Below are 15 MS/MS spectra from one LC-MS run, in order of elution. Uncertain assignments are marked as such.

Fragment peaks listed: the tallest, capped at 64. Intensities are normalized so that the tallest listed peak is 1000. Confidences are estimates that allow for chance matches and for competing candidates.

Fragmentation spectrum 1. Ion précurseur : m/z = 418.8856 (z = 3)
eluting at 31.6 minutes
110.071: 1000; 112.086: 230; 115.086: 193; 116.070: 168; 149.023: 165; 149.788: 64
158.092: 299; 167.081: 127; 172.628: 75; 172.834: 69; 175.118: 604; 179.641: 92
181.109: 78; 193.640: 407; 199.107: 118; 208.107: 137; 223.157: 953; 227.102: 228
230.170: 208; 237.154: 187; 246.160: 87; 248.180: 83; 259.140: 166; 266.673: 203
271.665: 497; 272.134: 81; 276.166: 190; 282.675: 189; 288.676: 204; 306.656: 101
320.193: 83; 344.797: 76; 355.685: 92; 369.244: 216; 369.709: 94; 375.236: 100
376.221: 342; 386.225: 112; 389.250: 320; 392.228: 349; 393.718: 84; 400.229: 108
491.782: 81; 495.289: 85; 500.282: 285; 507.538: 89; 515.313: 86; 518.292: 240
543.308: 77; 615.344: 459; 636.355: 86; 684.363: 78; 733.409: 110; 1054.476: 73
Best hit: [TMT6plex]-RSS[Phospho]PELTR [confident, 98%]
Modifications: a TMT 6/10/11-plex tag on the N-terminus and phosphorylation on S3 | Bond coverage: 7 of 7 | Organism: Homo sapiens | Measured neutral mass: 1253.635 Da
Identified fragments: 112.086 immonium R-NH3, 158.092 y1-NH3, 175.118 y1, 193.640 b1++, 230.170 cleaved tag, 237.154 b2++, 259.140 y2-NH3, 271.665 b3-H3PO4++, 276.166 y2, 320.193 b4-H3PO4++, 386.225 prec-H3PO4+++, 389.250 y3, 491.782 b7-H3PO4++, 500.282 y4-H2O, 518.292 y4, 615.344 y5, 684.363 y6-H3PO4

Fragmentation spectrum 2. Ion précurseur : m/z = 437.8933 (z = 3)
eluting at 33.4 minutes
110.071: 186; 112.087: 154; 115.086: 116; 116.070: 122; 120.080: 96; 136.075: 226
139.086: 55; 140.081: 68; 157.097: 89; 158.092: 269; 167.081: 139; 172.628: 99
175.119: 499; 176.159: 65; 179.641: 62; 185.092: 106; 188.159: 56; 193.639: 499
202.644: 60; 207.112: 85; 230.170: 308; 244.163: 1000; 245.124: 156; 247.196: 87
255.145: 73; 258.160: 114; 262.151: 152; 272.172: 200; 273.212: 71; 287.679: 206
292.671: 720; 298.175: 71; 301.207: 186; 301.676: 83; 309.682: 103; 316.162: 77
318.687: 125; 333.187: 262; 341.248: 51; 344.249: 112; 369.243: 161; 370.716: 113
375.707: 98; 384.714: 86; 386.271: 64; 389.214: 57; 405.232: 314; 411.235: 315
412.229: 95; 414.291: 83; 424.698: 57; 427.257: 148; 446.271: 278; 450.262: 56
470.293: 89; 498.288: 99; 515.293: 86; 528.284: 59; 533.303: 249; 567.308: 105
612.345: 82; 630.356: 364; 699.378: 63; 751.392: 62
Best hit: [TMT6plex]-RES[Phospho]PSLASR [confident, 99%]
Modifications: a TMT 6/10/11-plex tag on the N-terminus and phosphorylation on S3 | Bond coverage: 8 of 8 | Organism: Homo sapiens | Measured neutral mass: 1310.658 Da
Identified fragments: 112.087 immonium R-NH3, 157.097 int PS-CO, 158.092 y1-NH3, 167.081 int PS-H2O, 175.119 y1, 185.092 int PS, 193.639 b1++, 230.170 cleaved tag, 245.124 y2-NH3, 258.160 b2++, 262.151 y2, 292.671 b3-H3PO4++, 298.175 int PSL, 316.162 y3-NH3, 333.187 y3, 384.714 b5-H3PO4++, 386.271 b1, 405.232 prec-H3PO4+++, 424.698 b5-H2O++, 446.271 y4, 498.288 b2-NH3, 515.293 y5-H2O, 533.303 y5, 612.345 y6-H2O, 630.356 y6, 699.378 y7-H3PO4

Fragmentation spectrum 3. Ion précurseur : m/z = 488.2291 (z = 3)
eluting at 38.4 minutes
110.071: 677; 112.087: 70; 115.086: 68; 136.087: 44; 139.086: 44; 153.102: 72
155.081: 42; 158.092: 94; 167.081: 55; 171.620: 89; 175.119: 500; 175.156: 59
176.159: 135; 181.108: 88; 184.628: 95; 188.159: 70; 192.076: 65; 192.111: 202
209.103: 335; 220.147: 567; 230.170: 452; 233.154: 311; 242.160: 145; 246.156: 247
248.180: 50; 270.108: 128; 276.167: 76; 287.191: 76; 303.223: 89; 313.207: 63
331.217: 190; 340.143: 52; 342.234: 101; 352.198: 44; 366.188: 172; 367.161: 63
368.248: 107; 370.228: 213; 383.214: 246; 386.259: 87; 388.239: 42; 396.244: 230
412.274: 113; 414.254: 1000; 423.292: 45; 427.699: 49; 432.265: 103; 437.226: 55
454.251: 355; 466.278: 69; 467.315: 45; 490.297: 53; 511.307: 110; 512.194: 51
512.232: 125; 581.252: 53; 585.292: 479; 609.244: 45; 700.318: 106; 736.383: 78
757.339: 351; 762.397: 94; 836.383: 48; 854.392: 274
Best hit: [TMT6plex]-TT[Phospho]PPGDMAHAR [confident, 98%]
Modifications: a TMT 6/10/11-plex tag on the N-terminus and phosphorylation on T2 | Bond coverage: 10 of 10 | Organism: Homo sapiens | Measured neutral mass: 1461.665 Da
Identified fragments: 110.071 immonium H, 112.087 immonium R-NH3, 155.081 int PG, 158.092 y1-NH3, 175.119 y1, 181.108 int AH-CO, 192.111 y3++, 209.103 int AH, 230.170 cleaved tag, 246.156 y2, 270.108 int PGD, 303.223 a1, 331.217 b1, 340.143 int MAH, 366.188 y3-NH3, 367.161 int PPGD, 383.214 y3, 414.254 b2-H3PO4, 427.699 y8++, 437.226 y4-NH3, 454.251 y4, 511.307 b3-H3PO4, 512.232 b2, 585.292 y5, 609.244 int PGDMAH, 700.318 y6, 757.339 y7, 836.383 y8-H2O, 854.392 y8

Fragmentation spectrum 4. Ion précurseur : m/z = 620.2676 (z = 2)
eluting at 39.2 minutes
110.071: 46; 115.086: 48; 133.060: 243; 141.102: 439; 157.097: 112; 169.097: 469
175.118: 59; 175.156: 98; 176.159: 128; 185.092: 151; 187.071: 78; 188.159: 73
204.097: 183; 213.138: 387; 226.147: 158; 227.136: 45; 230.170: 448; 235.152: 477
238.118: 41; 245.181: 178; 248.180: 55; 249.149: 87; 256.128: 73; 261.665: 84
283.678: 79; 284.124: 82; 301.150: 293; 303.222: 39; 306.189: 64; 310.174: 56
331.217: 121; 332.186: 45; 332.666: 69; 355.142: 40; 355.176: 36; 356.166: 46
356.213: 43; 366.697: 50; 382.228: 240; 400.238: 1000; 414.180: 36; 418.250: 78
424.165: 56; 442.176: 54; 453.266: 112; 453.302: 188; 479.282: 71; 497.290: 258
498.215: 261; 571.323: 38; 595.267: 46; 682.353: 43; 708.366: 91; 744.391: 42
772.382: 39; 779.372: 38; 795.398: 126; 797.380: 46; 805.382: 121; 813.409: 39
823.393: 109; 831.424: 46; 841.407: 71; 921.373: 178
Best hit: [TMT6plex]-TS[Phospho]PPC[Carbamidomethyl]SPAN [fairly confident, 95%]
Modifications: a TMT 6/10/11-plex tag on the N-terminus, phosphorylation on S2 and carbamidomethylation on C5 | Bond coverage: 6 of 8 | Organism: Homo sapiens | Measured neutral mass: 1238.521 Da
Identified fragments: 133.060 y1, 187.071 y2-NH3, 204.097 y2, 230.170 cleaved tag, 238.118 int SPA-H2O, 256.128 int SPA, 284.124 y3-NH3, 301.150 y3, 303.222 a1, 331.217 b1, 355.142 int PPC[Carbamidomethyl], 400.238 b2-H3PO4, 442.176 int PPC[Carbamidomethyl]S, 497.290 b3-H3PO4, 498.215 b2, 595.267 b3, 841.407 b6-H3PO4, 921.373 b6-H2O

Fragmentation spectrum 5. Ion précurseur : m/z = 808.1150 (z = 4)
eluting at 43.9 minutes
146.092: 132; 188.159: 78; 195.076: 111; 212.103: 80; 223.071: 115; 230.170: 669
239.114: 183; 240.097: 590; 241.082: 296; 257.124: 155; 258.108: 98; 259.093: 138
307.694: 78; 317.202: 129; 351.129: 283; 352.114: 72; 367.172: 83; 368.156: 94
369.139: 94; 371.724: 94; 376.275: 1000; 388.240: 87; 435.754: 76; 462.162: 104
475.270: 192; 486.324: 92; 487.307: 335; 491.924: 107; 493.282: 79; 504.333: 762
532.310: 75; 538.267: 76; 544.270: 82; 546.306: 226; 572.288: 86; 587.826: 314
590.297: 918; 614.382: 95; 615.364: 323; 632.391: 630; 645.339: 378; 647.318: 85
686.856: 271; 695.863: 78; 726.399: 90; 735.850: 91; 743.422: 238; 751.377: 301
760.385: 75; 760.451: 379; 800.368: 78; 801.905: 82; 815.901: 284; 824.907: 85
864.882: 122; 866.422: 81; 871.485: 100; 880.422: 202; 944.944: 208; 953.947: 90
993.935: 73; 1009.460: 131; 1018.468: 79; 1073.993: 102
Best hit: [TMT6plex]-SASN[Deamidated]GS[Phospho]K[TMT6plex]TDT[Phospho]EEEEEQQQQQK[TMT6plex] [fairly confident, 90%]
Modifications: a TMT 6/10/11-plex tag on the N-terminus, deamidation on N4, phosphorylation on S6, a TMT 6/10/11-plex tag on K7, phosphorylation on T10 and a TMT 6/10/11-plex tag on K21 | Bond coverage: 9 of 20 | Organism: Homo sapiens | Measured neutral mass: 3228.431 Da
Identified fragments: 230.170 cleaved tag, 240.097 int EQ-H2O, 241.082 int EE-H2O, 257.124 int QQ, 258.108 int EQ, 259.093 int EE, 317.202 b1, 376.275 y1, 388.240 b2, 475.270 b3, 486.324 y2-H2O, 487.307 y2-NH3, 504.333 y2, 572.288 b4-H2O, 587.826 b8-H3PO4++, 590.297 b4, 614.382 y3-H2O, 615.364 y3-NH3, 632.391 y3, 645.339 b9-H3PO4++, 647.318 b5, 735.850 b10-H3PO4++, 743.422 y4-NH3, 760.451 y4, 800.368 b11-H3PO4++, 864.882 b12-H3PO4++, 871.485 y5-NH3, 993.935 b14-H3PO4++

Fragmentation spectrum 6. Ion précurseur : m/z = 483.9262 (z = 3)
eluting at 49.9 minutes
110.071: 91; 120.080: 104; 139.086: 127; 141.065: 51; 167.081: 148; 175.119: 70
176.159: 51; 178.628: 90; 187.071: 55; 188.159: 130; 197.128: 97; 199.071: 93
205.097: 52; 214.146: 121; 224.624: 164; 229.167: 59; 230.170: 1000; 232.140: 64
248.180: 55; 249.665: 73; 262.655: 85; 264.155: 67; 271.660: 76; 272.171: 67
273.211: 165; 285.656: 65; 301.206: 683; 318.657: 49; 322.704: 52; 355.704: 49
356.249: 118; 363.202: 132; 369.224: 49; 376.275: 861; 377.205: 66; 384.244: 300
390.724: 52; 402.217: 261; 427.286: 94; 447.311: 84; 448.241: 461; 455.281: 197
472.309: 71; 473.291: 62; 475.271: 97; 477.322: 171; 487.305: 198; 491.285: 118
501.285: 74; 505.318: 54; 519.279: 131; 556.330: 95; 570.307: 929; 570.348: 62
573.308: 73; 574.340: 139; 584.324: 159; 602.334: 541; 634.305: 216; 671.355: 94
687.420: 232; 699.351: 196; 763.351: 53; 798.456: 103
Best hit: [TMT6plex]-AM[Oxidation]ADELS[Dehydrated]EK[TMT6plex] [fairly confident, 90%]
Modifications: a TMT 6/10/11-plex tag on the N-terminus, oxidation on M2, dehydration on S7 and a TMT 6/10/11-plex tag on K9 | Bond coverage: 8 of 8 | Organism: Homo sapiens | Measured neutral mass: 1448.757 Da
Identified fragments: 230.170 cleaved tag, 273.211 a1, 301.206 b1, 376.275 y1, 384.244 b2-CH4SO, 448.241 b2, 455.281 b3-CH4SO, 487.305 y2-H2O, 491.285 a3, 505.318 y2, 519.279 b3, 556.330 y3-H2O, 570.307 b4-CH4SO, 574.340 y3, 634.305 b4, 687.420 y4, 699.351 b5-CH4SO, 763.351 b5, 798.456 y5-H2O

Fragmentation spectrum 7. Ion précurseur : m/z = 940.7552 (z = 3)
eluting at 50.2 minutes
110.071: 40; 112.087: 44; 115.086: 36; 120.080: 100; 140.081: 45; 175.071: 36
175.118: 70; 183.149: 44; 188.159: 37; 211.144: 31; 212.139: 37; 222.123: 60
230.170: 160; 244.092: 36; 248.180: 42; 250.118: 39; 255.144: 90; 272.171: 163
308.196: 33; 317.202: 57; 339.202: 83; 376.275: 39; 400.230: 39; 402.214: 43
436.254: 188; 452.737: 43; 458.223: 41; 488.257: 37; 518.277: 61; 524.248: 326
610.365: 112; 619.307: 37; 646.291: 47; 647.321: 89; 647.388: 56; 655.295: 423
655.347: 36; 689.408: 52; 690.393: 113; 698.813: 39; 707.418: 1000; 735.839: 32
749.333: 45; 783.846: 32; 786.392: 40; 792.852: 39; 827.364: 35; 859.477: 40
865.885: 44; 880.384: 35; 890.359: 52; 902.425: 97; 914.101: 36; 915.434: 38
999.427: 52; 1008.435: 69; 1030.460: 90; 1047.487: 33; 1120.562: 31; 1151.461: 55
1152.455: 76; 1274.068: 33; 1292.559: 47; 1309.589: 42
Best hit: [TMT6plex]-SSNEREDFDSTSS[Phospho]SSSTPPLQPR [doubtful, 30%] or [TMT6plex]-SSNEREDFDSTSSSSST[Phospho]PPLQPR [doubtful, 25%] or [TMT6plex]-SSNEREDFDSTS[Phospho]SSSSTPPLQPR [doubtful, 20%] or [TMT6plex]-SSNEREDFDSTSSSS[Phospho]STPPLQPR [doubtful, 5%]
Positional isomers that this scan does not fully resolve.
Organism: Homo sapiens | Measured neutral mass: 2819.244 Da
Identified fragments for the first candidate: 112.087 immonium R-NH3, 120.080 immonium F, 175.071 int SS, 175.118 y1, 183.149 int PL-CO, 211.144 int PL, 230.170 cleaved tag, 244.092 int NE, 255.144 y2-NH3, 272.171 y2, 308.196 int PPL, 317.202 b1, 339.202 int PLQ, 400.230 y3, 402.214 b5++, 436.254 int PPLQ, 458.223 b6-NH3++, 518.277 b3, 524.248 b7++, 610.365 y5, 646.291 b9-H2O++, 647.321 b4, 655.295 b9++, 690.393 y6-NH3, 698.813 b10++, 707.418 y6, 749.333 b11++, 783.846 b12-H2O++, 786.392 b5-NH3, 792.852 b12++, 827.364 b13-H3PO4++, 915.434 b6-NH3, 1008.435 b17-H3PO4++, 1030.460 b7-NH3, 1047.487 b7, 1292.559 b9-NH3, 1309.589 b9

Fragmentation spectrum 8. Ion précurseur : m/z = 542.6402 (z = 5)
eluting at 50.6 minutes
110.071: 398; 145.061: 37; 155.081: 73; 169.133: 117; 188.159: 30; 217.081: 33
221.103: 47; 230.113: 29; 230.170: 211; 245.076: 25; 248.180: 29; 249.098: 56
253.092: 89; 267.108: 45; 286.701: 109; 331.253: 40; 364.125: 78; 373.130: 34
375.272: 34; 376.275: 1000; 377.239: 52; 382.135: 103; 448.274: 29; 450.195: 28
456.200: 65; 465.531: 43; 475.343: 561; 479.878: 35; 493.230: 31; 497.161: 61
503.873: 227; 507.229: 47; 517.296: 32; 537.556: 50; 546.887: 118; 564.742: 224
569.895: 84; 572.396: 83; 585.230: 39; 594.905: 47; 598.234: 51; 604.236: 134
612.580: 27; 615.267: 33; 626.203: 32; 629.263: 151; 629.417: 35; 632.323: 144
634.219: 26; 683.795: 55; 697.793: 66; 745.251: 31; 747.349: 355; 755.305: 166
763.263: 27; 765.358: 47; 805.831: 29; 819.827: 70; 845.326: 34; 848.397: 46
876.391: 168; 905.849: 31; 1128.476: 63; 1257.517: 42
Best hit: [TMT6plex]-FAS[Phospho]DDEHDEHDENGATGPVK[TMT6plex] via the M+1 peak [fairly confident, 85%]
Modifications: a TMT 6/10/11-plex tag on the N-terminus, phosphorylation on S3 and a TMT 6/10/11-plex tag on K20 | Bond coverage: 8 of 19 | Organism: Homo sapiens | Measured neutral mass: 2708.165 Da (M+1 peak)
Identified fragments: 110.071 immonium H, 155.081 int GP, 217.081 int DE-CO, 230.113 int GAT, 230.170 cleaved tag, 245.076 int DE, 249.098 int EH-H2O, 253.092 int HD, 267.108 int EH, 286.701 y3++, 364.125 int DEH-H2O, 376.275 y1, 377.239 b1, 382.135 int DEH, 448.274 b2, 475.343 y2, 497.161 int DDEH, 507.229 b7-H3PO4++, 517.296 b3-H3PO4, 564.742 b8-H3PO4++, 572.396 y3, 615.267 b3, 629.263 b9-H3PO4++, 629.417 y4, 632.323 b4-H3PO4, 697.793 b10-H3PO4++, 747.349 b5-H3PO4, 755.305 b11-H3PO4++, 819.827 b12-H3PO4++, 845.326 b5, 876.391 b6-H3PO4, 1128.476 b8-H3PO4, 1257.517 b9-H3PO4

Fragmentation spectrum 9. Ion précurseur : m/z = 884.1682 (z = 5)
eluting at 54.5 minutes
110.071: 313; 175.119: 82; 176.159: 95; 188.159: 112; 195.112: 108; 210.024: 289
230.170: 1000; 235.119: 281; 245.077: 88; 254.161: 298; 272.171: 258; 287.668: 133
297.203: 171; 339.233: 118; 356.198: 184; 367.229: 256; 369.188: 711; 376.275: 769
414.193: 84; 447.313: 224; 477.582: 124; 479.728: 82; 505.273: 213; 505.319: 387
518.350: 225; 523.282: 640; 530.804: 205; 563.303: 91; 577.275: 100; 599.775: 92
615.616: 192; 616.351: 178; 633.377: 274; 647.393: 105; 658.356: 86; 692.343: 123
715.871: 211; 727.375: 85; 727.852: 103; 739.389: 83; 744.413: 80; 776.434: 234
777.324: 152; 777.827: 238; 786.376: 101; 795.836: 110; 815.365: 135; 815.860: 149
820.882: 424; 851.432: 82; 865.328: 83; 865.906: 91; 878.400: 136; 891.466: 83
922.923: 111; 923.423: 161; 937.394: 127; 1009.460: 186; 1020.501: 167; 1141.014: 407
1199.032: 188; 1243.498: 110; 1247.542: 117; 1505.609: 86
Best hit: [TMT6plex]-HS[Phospho]SPHQS[Phospho]EDEEDPRN[Deamidated]GPLEEDGERYDEDEEAAK[TMT6plex] via the M+1 peak [tentative, 55%] or [TMT6plex]-HSS[Phospho]PHQS[Phospho]EDEEDPRNGPLEEDGERYDEDEEAAK[TMT6plex] via the M+2 peak [doubtful, 25%] or [TMT6plex]-HS[Phospho]SPHQS[Phospho]EDEEDPRNGPLEEDGERYDEDEEAAK[TMT6plex] via the M+2 peak [doubtful, 5%]
Organism: Homo sapiens | Measured neutral mass: 4415.805 Da (M+1 peak)
Identified fragments for the first candidate: 110.071 immonium H, 230.170 cleaved tag, 339.233 a1, 367.229 b1, 369.188 int DPR, 376.275 y1, 447.313 y2, 518.350 y3, 523.282 b3-H3PO4, 647.393 y4, 727.852 y10++, 776.434 y5, 777.324 y31^5, 820.882 y12++, 878.400 y13++, 891.466 y6, 1020.501 y7, 1141.014 y18++

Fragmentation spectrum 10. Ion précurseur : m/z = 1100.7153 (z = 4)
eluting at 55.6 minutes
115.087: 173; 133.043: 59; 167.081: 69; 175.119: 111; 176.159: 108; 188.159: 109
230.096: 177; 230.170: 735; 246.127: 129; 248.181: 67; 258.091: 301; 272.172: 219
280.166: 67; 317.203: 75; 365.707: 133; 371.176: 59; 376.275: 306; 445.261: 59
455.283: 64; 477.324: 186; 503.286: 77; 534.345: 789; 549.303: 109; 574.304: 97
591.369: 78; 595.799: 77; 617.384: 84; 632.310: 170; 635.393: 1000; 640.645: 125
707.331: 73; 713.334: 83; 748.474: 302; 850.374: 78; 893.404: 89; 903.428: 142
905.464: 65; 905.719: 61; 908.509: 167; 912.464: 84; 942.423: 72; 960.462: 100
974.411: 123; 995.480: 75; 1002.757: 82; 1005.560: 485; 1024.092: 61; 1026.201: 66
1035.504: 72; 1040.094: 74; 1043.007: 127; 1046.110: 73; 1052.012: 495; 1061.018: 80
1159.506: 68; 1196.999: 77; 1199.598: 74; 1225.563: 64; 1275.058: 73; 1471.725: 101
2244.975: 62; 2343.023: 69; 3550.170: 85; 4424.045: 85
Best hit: [TMT6plex]-SQEREETES[Phospho]K[TMT6plex]C[Carbamidomethyl]DS[Phospho]EGEEDEEDM[Oxidation]EPC[Carbamidomethyl]LTGTK[TMT6plex] via the M+2 peak [tentative, 50%] or [TMT6plex]-SQEREET[Phospho]ESK[TMT6plex]C[Carbamidomethyl]DS[Phospho]EGEEDEEDM[Oxidation]EPC[Carbamidomethyl]LTGTK[TMT6plex] via the M+2 peak [tentative, 40%]
Positional isomers that this scan does not fully resolve.
Organism: Homo sapiens | Measured neutral mass: 4398.832 Da (M+2 peak)
Identified fragments for the first candidate: 133.043 immonium C(cam), 230.096 int PC[Carbamidomethyl]-CO, 230.170 cleaved tag, 258.091 int PC[Carbamidomethyl], 317.203 b1, 365.707 b4++, 371.176 int PC[Carbamidomethyl]L, 376.275 y1, 445.261 b2, 477.324 y2, 503.286 y7++, 534.345 y3, 574.304 b3, 617.384 y4-H2O, 635.393 y4, 748.474 y5, 908.509 y6, 960.462 b12-H3PO4++, 1005.560 y7

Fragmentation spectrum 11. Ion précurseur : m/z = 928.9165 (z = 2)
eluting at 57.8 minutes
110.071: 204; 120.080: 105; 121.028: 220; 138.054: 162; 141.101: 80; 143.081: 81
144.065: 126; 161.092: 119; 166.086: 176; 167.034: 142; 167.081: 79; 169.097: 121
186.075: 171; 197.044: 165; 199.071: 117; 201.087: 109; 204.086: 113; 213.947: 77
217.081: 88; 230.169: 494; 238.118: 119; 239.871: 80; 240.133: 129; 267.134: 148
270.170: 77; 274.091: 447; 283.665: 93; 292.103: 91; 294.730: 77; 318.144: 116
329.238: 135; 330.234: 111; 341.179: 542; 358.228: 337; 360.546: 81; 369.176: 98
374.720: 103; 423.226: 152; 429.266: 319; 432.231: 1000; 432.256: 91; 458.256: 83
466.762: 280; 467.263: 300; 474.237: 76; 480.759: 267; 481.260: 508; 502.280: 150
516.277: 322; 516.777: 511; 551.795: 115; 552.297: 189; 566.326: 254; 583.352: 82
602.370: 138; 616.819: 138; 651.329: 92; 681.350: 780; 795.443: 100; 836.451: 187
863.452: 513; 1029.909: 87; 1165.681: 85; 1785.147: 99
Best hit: [TMT6plex]-QAHDLS[Phospho]PAAESSSTF [confident, 99%]
Modifications: a TMT 6/10/11-plex tag on the N-terminus and phosphorylation on S6 | Bond coverage: 6 of 14 | Organism: Homo sapiens | Measured neutral mass: 1855.818 Da
Identified fragments: 110.071 immonium H, 120.080 immonium F, 166.086 y1, 230.169 cleaved tag, 240.133 int PAA, 267.134 y2, 330.234 a1, 358.228 b1, 369.176 int PAAE, 429.266 b2, 480.759 b7-H3PO4++, 516.277 b8-H3PO4++, 551.795 b9-H3PO4++, 566.326 b3, 681.350 b4, 863.452 b6-H3PO4

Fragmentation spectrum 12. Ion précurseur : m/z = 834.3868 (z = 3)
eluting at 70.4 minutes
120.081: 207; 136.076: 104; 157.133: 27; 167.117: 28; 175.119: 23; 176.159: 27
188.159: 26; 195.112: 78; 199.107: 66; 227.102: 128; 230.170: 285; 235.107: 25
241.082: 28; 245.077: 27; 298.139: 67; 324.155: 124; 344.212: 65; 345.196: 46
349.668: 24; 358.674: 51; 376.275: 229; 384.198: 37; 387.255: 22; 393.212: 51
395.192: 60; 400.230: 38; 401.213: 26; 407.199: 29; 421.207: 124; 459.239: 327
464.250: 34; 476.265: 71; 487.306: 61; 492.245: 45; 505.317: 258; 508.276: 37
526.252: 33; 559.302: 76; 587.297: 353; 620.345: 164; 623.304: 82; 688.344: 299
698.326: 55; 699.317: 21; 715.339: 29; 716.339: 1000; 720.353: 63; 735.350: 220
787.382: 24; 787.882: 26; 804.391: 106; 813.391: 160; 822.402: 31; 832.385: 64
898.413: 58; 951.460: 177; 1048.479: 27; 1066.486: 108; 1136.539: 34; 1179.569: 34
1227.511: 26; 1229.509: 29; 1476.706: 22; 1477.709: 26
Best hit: [TMT6plex]-GDGQPEQK[TMT6plex]T[Phospho]HT[Phospho]T[Phospho]FK[TMT6plex] [tentative, 50%] or [TMT6plex]-GDGQEPQK[TMT6plex]T[Phospho]HT[Phospho]T[Phospho]FK[TMT6plex] [doubtful, 10%]
Two adjacent residues could be the other way round.
Measured neutral mass: 2500.139 Da
Identified fragments for the first candidate: 120.081 immonium F, 230.170 cleaved tag, 376.275 y1, 459.239 b3, 559.302 a4, 587.297 b4, 787.382 y4-H3PO4, 813.391 b6

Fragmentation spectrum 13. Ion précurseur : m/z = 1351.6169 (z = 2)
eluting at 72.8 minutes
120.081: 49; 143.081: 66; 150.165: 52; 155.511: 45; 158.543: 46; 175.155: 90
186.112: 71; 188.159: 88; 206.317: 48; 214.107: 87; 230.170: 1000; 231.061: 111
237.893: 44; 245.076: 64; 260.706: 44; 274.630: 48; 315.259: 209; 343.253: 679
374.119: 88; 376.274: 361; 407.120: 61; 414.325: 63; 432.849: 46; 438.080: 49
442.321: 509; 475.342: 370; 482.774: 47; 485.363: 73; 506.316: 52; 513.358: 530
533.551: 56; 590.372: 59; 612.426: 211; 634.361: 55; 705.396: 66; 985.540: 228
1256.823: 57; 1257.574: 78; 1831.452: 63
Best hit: [TMT6plex]-LVAVEEDAES[Phospho]EDEEEEDVK[TMT6plex] [fairly confident, 90%]
Modifications: a TMT 6/10/11-plex tag on the N-terminus, phosphorylation on S10 and a TMT 6/10/11-plex tag on K19 | Bond coverage: 8 of 18 | Organism: Homo sapiens | Measured neutral mass: 2701.219 Da
Identified fragments: 230.170 cleaved tag, 245.076 int ED, 315.259 a1, 343.253 b1, 374.119 int EED, 376.274 y1, 414.325 a2, 442.321 b2, 475.342 y2, 485.363 a3, 513.358 b3, 590.372 y3, 612.426 b4, 985.540 b7

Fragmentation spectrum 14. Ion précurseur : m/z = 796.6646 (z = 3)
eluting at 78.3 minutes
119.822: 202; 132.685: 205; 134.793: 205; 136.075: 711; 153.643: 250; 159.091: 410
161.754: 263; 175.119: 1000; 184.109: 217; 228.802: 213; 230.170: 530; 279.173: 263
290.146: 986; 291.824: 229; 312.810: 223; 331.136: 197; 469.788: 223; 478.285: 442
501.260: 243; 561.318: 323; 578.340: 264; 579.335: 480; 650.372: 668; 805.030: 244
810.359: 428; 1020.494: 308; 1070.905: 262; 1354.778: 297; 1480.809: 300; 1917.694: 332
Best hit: [TMT6plex]-TFTAWS[Phospho]DEESDYEIDDR [tentative, 55%] or [TMT6plex]-TFTAWSDEES[Phospho]DYEIDDR [doubtful, 30%]
Positional isomers that this scan does not fully resolve.
Organism: Homo sapiens | Measured neutral mass: 2386.972 Da
Identified fragments for the first candidate: 136.075 immonium Y, 159.091 immonium W, 175.119 y1, 230.170 cleaved tag, 290.146 y2, 478.285 b2, 561.318 b3-H2O, 579.335 b3, 650.372 b4, 810.359 y6, 1020.494 b7-H3PO4

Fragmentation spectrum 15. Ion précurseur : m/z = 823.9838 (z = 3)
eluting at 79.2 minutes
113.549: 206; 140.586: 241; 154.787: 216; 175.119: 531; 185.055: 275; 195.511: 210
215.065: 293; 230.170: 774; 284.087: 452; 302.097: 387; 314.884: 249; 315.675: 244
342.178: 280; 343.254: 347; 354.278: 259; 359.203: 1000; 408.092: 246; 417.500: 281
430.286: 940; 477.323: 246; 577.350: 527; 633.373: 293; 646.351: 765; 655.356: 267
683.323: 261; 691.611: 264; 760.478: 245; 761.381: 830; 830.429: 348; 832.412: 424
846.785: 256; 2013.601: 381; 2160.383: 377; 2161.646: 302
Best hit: [TMT6plex]-LSFS[Phospho]DSES[Phospho]DNS[Phospho]ADSSLPSR [doubtful, 30%] or [TMT6plex]-LSFSDS[Phospho]ES[Phospho]DNS[Phospho]ADSSLPSR [doubtful, 20%] or [TMT6plex]-LSFS[Phospho]DS[Phospho]ES[Phospho]DNSADSSLPSR [doubtful, 20%] or [TMT6plex]-LSFS[Phospho]DS[Phospho]ESDNS[Phospho]ADSSLPSR [doubtful, 15%]
Positional isomers that this scan does not fully resolve.
Organism: Homo sapiens | Measured neutral mass: 2468.930 Da
Identified fragments for the first candidate: 175.119 y1, 230.170 cleaved tag, 342.178 y3-NH3, 343.254 b1, 359.203 y3, 430.286 b2, 577.350 b3, 646.351 y6, 761.381 y7, 832.412 y8

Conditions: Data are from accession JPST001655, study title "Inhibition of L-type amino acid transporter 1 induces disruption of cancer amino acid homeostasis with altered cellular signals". Organism of origin: Homo sapiens. Sample details: material: biliary tract cancer cells; strain: KKU-100; time: 30 min; extract: Fe(III)-IMAC phosphopeptide enrichment. Proteolysis was carried out with trypsin. The instrument was Q Exactive.